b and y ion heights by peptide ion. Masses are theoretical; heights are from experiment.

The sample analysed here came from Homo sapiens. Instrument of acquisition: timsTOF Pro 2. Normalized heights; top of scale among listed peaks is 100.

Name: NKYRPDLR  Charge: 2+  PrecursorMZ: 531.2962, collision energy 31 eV
288.203 Th / 100 <y2>
406.208 Th / 8 <b3>
500.283 Th / 68 <y4>
562.310 Th / 28 <b4>
656.384 Th / 42 <y5>
774.389 Th / 97 <b6>
819.447 Th / 14 <y6>
887.473 Th / 41 <b7>

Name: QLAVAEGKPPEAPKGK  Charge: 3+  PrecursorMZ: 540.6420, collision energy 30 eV
313.187 Th / 74 <b3>
412.237 Th / 58 <y8^2>
412.255 Th / 31 <b4>
500.319 Th / 52 <y5>
569.317 Th / 66 <y11^2>
654.370 Th / 100 <y13^2>
689.888 Th / 61 <y14^2>
726.414 Th / 37 <y7>
823.467 Th / 33 <y8>
1208.663 Th / 19 <y12>

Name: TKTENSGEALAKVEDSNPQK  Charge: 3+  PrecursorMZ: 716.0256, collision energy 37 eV
372.224 Th / 100 <y3>
460.240 Th / 19 <b4>
665.354 Th / 90 <b13^2>
729.875 Th / 67 <b14^2>
817.369 Th / 51 <y7>
887.926 Th / 53 <b17^2>
916.437 Th / 43 <y8>
918.416 Th / 43 <b9>
958.963 Th / 72 <y18^2>
1044.532 Th / 47 <y9>
1102.537 Th / 79 <b11>
1485.754 Th / 7 <y14>

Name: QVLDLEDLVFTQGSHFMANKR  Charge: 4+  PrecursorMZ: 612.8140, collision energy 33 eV
452.235 Th / 92 <y7^2>
495.751 Th / 100 <y8^2>
524.261 Th / 76 <y9^2>
588.291 Th / 60 <y10^2>
638.814 Th / 85 <y11^2>
698.372 Th / 10 <b6>
712.349 Th / 56 <y12^2>
813.399 Th / 59 <b7>
1047.515 Th / 44 <y9>
1276.621 Th / 41 <y11>

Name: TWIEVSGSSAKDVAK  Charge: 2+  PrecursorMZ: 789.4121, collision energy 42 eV
288.134 Th / 64 <b2>
317.218 Th / 48 <y3>
401.218 Th / 63 <b3>
432.245 Th / 9 <y4>
530.261 Th / 100 <b4>
560.340 Th / 69 <y5>
629.329 Th / 84 <b5>
631.377 Th / 7 <y6>
718.409 Th / 34 <y7>
805.441 Th / 54 <y8>
862.463 Th / 42 <y9>
949.495 Th / 83 <y10>
1048.563 Th / 78 <y11>
1177.606 Th / 70 <y12>
1290.690 Th / 36 <y13>
1360.674 Th / 34 <b13>
1431.711 Th / 45 <b14>

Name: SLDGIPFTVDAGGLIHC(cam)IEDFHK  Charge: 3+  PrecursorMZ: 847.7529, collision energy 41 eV
316.150 Th / 69 <b3>
373.172 Th / 43 <b4>
656.329 Th / 54 <y10^2>
788.394 Th / 32 <y6>
948.424 Th / 44 <y7>
1028.501 Th / 100 <y18^2>
1045.520 Th / 42 <b10>
1085.483 Th / 25 <y8>
1171.068 Th / 50 <y21^2>

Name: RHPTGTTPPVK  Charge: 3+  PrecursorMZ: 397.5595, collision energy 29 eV
294.167 Th / 100 <b2>
325.672 Th / 67 <b6^2>
343.234 Th / 30 <y3>
376.196 Th / 73 <b7^2>
391.220 Th / 36 <b3>
440.287 Th / 81 <y4>
541.334 Th / 56 <y5>
549.289 Th / 70 <b5>
650.337 Th / 38 <b6>
699.404 Th / 67 <y7>
751.385 Th / 39 <b7>
800.451 Th / 7 <y8>

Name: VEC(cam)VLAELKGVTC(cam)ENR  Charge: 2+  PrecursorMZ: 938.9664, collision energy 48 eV
289.162 Th / 83 <y2>
389.149 Th / 78 <b3>
578.235 Th / 56 <y4>
601.301 Th / 92 <b5>
672.339 Th / 13 <b6>
679.283 Th / 18 <y5>
778.351 Th / 83 <y6>
801.381 Th / 96 <b7>
835.373 Th / 82 <y7>
914.465 Th / 100 <b8>
963.468 Th / 42 <y8>
1076.552 Th / 67 <y9>
1205.594 Th / 96 <y10>
1276.631 Th / 50 <y11>

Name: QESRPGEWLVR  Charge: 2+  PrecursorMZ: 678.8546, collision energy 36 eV
501.242 Th / 85 <b4>
573.351 Th / 87 <y4>
655.316 Th / 48 <b6>
759.415 Th / 35 <y6>
784.358 Th / 38 <b7>
856.468 Th / 100 <y7>
970.438 Th / 63 <b8>
1083.522 Th / 10 <b9>
1182.590 Th / 24 <b10>

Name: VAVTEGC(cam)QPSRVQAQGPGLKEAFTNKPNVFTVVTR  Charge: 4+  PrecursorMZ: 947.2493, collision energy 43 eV
500.271 Th / 50 <b5>
516.795 Th / 86 <y9^2>
557.293 Th / 61 <b6>
580.843 Th / 84 <y10^2>
706.851 Th / 94 <b13^2>
717.324 Th / 20 <b7>
722.420 Th / 100 <y6>
797.441 Th / 48 <y14^2>
845.382 Th / 56 <b8>
935.531 Th / 58 <y8>
968.489 Th / 85 <b19^2>
1032.584 Th / 56 <y9>
1059.589 Th / 75 <y19^2>
1088.100 Th / 91 <y20^2>
1152.129 Th / 56 <y21^2>
1160.679 Th / 23 <y10>
1206.110 Th / 61 <b23^2>
1313.656 Th / 42 <b25^2>
1377.703 Th / 79 <b26^2>
1668.812 Th / 68 <b16>

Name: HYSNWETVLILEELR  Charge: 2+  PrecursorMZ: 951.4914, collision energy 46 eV
301.130 Th / 75 <b2>
688.284 Th / 87 <b5>
772.456 Th / 82 <y6>
817.326 Th / 92 <b6>
885.540 Th / 58 <y7>
918.374 Th / 100 <b7>
984.609 Th / 46 <y8>
1017.442 Th / 90 <b8>
1085.656 Th / 63 <y9>
1130.526 Th / 11 <b9>
1214.699 Th / 39 <y10>
1243.611 Th / 39 <b10>
1356.695 Th / 84 <b11>
1514.821 Th / 76 <y12>
1601.853 Th / 35 <y13>